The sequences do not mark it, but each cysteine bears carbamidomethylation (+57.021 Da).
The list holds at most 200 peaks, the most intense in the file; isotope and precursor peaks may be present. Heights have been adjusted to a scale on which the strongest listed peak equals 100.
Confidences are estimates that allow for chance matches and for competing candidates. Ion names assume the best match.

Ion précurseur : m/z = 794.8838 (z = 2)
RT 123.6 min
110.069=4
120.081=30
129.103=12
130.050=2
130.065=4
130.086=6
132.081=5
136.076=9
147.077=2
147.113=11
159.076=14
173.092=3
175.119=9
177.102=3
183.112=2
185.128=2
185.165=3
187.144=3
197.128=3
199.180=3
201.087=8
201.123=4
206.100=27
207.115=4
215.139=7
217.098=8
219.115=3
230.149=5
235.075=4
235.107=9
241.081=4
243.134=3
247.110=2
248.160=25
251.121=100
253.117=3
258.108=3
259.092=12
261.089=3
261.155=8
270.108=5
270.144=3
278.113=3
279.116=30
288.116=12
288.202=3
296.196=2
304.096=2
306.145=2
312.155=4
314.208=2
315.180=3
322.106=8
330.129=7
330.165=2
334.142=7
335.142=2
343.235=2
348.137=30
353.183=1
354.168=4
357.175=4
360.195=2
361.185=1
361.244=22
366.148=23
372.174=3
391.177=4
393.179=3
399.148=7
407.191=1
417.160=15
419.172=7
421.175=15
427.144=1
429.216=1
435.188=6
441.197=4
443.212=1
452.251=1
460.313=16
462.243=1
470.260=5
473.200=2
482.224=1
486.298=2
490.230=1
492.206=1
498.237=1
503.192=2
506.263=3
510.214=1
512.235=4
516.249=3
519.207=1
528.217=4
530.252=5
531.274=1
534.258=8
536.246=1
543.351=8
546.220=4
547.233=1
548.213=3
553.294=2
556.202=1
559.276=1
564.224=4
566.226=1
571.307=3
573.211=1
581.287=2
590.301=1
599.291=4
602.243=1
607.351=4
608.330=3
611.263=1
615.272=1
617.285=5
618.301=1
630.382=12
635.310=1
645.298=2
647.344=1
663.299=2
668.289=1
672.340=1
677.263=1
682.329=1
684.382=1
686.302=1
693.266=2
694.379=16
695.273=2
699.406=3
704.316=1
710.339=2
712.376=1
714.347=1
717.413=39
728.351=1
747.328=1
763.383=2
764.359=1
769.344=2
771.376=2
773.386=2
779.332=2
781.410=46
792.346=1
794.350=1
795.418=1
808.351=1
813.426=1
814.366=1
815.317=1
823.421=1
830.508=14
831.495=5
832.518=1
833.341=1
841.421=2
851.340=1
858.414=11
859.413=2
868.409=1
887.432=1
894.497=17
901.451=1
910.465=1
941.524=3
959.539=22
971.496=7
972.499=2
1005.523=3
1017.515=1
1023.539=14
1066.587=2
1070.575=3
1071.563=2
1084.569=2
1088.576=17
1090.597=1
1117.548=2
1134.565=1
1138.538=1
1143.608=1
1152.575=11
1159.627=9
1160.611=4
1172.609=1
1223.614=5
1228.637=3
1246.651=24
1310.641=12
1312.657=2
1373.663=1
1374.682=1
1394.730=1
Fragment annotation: 147.113 [y1] | 248.160 [y2] | 361.244 [y3] | 460.313 [y4] | 607.351 [y5] | 694.379 [y6] | 781.410 [y7] | 894.497 [y8] | 1023.539 [y9] | 1152.575 [y10] | 1223.614 [y11] | 1310.641 [y12] | 279.116 [b2] | 366.148 [b3] | 566.226 [b5] | 695.273 [b6] | 808.351 [b7] | 129.103 [y1-H2O] | 130.086 [y1-NH3] | 230.149 [y2-H2O] | 343.235 [y3-H2O] | 543.351 [y5-CH4SO] | 630.382 [y6-CH4SO] | 717.413 [y7-CH4SO] | 959.539 [y9-CH4SO] | 1005.523 [y9-H2O] | 1088.576 [y10-CH4SO] | 1134.565 [y10-H2O] | 1246.651 [y12-CH4SO] | 348.137 [b3-H2O] | 419.172 [b4-H2O] | 548.213 [b5-H2O] | 677.263 [b6-H2O] | 251.121 [a2] | 159.076 [internal-SA] | 173.092 [internal-AE-CO] | 183.112 [internal-IS-H2O] | 201.087 [internal-AE] | 201.123 [internal-IS] | 217.098 [internal-FS-H2O] | 219.115 [internal-M[Oxidation]V-CO] | 235.075 [internal-SM[Oxidation]] | 235.107 [internal-FS] | 241.081 [internal-EE-H2O] | 243.134 [internal-EI] | 247.110 [internal-M[Oxidation]V] | 259.092 [internal-EE] | 270.108 [internal-SAE-H2O] | 288.116 [internal-SAE] | 296.196 [internal-VLT-H2O] | 304.096 [internal-SSM[Oxidation]-H2O] | 306.145 [internal-FSA] | 314.208 [internal-VLT] | 322.106 [internal-SSM[Oxidation]] | 330.129 [internal-AEE] | 334.142 [internal-SM[Oxidation]V] | 360.195 [internal-M[Oxidation]VL] | 372.174 [internal-EEI] | 417.160 [internal-SAEE] | 421.175 [internal-SSM[Oxidation]V] | 435.188 [internal-FSAE] | 443.212 [internal-AEEI] | 120.081 [immonium F] | 335.142 [internal-SM[Oxidation]V 13C]
Top candidate: MFSAEEISSM[Oxidation]VLTK, probability 99%
Mods: oxidation on M10
Precursor error: +0.4 ppm
Bonds covered: 12 of 13
Probable second peptide in the scan: ITDSSLLSYGTAGFR (2+), giving 175.119 [y1] | 215.139 [b2] | 330.165 [b3] | 771.376 [y7] | 858.414 [y8] | 971.496 [y9] | 1084.569 [y10] | 1373.663 [y13]

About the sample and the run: The sample was obtained from Schistosoma mansoni. The sample: material: male head; time: adult, 45 days after mouse infection; sex: male. enzyme=trypsin.